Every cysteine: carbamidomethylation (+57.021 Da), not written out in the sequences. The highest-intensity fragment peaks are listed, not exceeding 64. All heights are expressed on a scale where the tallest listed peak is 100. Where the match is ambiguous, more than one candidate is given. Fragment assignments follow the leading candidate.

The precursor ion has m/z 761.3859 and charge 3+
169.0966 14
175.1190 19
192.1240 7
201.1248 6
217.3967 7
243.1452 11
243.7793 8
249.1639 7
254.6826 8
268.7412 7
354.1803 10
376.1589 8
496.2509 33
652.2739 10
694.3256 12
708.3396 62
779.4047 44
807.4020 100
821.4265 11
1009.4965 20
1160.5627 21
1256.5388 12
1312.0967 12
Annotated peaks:
- b7, 807.40
- y6, 708.34
- b15-NH3++, 779.40
- y4, 496.25
- b11, 1160.56
- y9, 1009.50
- y1, 175.12
- internal-PA, 169.10
- b6, 694.33
- y7, 821.43
- internal-PAGQ, 354.18
- internal-SL, 201.12
Potential peptides: {"RYESSALPAGQLTSLPDYASR": "very likely, 90%"}
Modified residues: none
Chemical formula: C99H156N28O34
Calculated monoisotopic mass: 2281.1339 Da
Precursor error: +0.9 ppm
Matched intensity: 78%
From protein: Heat shock protein 75 kDa, mitochondrial (Trap1, Q9CQN1)
Location: 471-491
Order not shown by the fragments: R1-A6, P8-Q11, T13-S14, P16-D17, Y18-S20

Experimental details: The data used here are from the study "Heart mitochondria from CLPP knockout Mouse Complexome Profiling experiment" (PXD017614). Sample from Mus musculus. Sample details: material: heart mitochondria; extract: digitonin, BN-PAGE gel slices. Proteolysis: trypsin. Spectrometer: Q Exactive. The software merged each recognised isotope cluster into one peak at charge 1.